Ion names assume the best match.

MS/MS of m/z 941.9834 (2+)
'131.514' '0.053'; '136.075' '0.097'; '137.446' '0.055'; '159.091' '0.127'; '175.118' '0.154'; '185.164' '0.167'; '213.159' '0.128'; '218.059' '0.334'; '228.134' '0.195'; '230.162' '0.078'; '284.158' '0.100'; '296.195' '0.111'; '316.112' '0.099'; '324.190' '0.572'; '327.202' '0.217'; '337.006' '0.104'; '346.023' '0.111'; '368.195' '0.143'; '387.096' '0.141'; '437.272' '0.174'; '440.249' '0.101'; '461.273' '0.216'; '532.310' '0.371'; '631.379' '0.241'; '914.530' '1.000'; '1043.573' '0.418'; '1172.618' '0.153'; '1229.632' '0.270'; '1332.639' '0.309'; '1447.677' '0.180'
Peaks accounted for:
y4: 461.273
y5: 532.310
y6: 631.379
y9: 914.530
y10: 1043.573
y11: 1172.618
y12: 1229.632
y13: 1332.639
b3: 324.190
b4: 437.272
a3: 296.195
int IV-CO: 185.164
int IV: 213.159
int NC: 218.059
int LN: 228.134
int PSV: 284.158
int GEE: 316.112
int VLN: 327.202
Proposed peptide: [Gln->pyro-Glu]-QIVLNCGEEPSVVANTVK - 99%
Modifications: cyclisation to pyroglutamate on the N-terminus
Elemental formula: C81H135N21O28S
Calculated mass: 1881.9506 Da
Bond coverage: 10 of 17
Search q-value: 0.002
Protein: Chaperonin GroEL (groEL, P0A6F7)
Location: 453-470
Precursor neutral mass: 1881.952 Da

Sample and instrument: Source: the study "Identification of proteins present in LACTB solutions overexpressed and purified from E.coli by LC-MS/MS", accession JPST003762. Organism of origin: Escherichia coli. LACTB (wild type or S164A) overexpressed in E. coli and purified; proteins in purified solutions identified by LC-MS/MS on a Q Exactive. The sample: material: purified recombinant LACTB protein solution; genotype: wild-type LACTB. The proteins had been digested by trypsin. Measured on Q Exactive (HCD).